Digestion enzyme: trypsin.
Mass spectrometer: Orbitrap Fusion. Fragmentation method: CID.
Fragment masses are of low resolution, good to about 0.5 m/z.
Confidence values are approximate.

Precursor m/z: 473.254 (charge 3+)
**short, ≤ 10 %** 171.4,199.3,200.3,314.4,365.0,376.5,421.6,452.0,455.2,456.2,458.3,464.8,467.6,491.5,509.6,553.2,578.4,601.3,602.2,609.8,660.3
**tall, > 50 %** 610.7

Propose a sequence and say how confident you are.
VVDSDRPEGSK[TMT6plex]
Est. probability: 99%

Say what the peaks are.
171.4 a2
199.3 b2
467.6 prec-H2O³⁺
509.6 y7²⁺
553.2 y8²⁺
610.7 y9²⁺
660.3 y10²⁺

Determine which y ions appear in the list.
y7, y8, y9 and y10.

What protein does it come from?
Cadherin-13 (Cdh13, Q9WTR5), residues 162 to 172 (not unique: other genes encoding it, 2).